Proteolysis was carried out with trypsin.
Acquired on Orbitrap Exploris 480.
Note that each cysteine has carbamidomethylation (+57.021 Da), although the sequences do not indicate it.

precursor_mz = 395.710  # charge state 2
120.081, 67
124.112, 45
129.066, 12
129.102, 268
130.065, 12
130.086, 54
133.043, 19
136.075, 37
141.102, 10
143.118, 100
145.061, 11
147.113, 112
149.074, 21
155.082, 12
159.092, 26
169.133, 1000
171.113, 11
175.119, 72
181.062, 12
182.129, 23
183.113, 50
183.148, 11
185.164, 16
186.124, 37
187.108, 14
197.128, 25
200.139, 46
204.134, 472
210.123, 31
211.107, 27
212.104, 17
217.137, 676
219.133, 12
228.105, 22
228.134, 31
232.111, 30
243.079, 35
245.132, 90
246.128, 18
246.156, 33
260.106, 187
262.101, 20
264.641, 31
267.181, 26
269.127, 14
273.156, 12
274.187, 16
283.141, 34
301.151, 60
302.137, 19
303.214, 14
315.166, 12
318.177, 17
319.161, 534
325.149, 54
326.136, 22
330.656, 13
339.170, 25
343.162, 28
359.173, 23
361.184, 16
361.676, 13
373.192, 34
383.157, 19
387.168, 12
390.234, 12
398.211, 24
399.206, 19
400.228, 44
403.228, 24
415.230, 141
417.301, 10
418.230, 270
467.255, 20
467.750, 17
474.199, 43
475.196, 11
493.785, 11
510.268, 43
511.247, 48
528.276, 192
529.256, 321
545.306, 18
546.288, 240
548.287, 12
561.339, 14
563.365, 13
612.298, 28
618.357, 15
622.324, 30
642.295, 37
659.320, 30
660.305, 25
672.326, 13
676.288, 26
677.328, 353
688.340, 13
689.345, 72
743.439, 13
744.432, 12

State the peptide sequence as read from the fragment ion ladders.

The precursor at m/z 395.710 with charge 2+ has a neutral mass of 789.405 Da.

y-ion series, C-terminus onward, starting at 19.018 (water plus a proton):
y1 147.113: +128.095 = K
y2 204.134: +57.021 = G
y3 319.161: +115.027 = a gap consistent with D
y4 418.230: +99.069 = V
y5 546.288: +128.058 = Q
y6 677.328: +131.040 = M
Gap from the last y ion to MH+: 113.08 = L/I

The b ladder begins at 1.007 (a proton) and is read from the N-terminus:
b2 245.132: +244.125 = tentatively F + P, or L/I + M, order unknown
b3 373.192: +128.060 = Q

From these steps alone: LMQV(115.027 Da)GK. Mass does not tell L from I, so L stands for either.

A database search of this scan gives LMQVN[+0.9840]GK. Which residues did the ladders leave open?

115.027 = N[+0.9840] (calculated 115.027)
Whole peptide: calculated 789.405 Da, measured 789.405.

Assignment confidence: very strong, 99%
Fragment matches: 129.102 = y1-H2O; 130.086 = y1-NH3; 147.113 = y1; 186.124 = y2-H2O; 187.108 = y2-NH3; 200.139 = internal QV-CO; 204.134 = y2; 217.137 = a2; 228.134 = internal QV; 232.111 = internal MQ-CO; 245.132 = b2; 260.106 = internal MQ; 301.151 = y3-H2O; 302.137 = y3-NH3; 319.161 = y3; 330.656 = y6-NH3++; 339.170 = y6++; 343.162 = internal QVN[+0.9840]; 359.173 = internal MQV; 373.192 = b3; 418.230 = y4; 474.199 = internal MQVN[+0.9840]; 529.256 = y5-NH3; 546.288 = y5; 660.305 = y6-NH3; 677.328 = y6